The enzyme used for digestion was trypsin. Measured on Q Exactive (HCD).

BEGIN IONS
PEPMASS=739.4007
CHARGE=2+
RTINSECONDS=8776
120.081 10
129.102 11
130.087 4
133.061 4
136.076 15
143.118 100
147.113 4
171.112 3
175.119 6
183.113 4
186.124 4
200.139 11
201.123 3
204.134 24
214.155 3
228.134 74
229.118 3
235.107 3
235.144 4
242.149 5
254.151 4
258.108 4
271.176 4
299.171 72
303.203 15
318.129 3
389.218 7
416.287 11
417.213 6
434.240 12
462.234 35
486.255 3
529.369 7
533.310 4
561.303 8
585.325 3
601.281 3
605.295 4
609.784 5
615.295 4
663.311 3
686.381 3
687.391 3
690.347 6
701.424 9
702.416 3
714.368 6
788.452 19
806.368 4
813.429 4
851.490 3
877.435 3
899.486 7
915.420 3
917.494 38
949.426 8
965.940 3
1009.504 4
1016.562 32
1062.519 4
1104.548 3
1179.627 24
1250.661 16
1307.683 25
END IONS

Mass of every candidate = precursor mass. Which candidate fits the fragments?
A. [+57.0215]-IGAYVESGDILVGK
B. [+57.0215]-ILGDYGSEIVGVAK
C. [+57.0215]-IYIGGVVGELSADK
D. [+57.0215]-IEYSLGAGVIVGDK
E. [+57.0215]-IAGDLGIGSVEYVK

[+57.0215]-IGAYVESGDILVGK, labeled A. Match counts for b and y ions: 20 for A, 4 for B, 5 for C, 4 for D and 6 for E.

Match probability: 85%
Peak assignments: y_1-18 129.10, y_1-17 130.09, immonium Y 136.08, a_1 143.12, y_1 147.11, b_1 171.11, y_2-18 186.12, a_2 200.14, internal VE-28 201.12, y_2 204.13, b_2 228.13, internal VE 229.12, internal AY 235.11, a_3 271.18, b_3 299.17, y_3 303.20, y_4 416.29, a_4 434.24, b_4 462.23, y_5 529.37, a_5 533.31, b_5 561.30, b_6 690.35, y_7 701.42, y_8 788.45, y_9-18 899.49, y_9 917.49, b_9 949.43, y_10 1016.56, b_10 1062.52, y_11 1179.63, y_12 1250.66, y_13 1307.68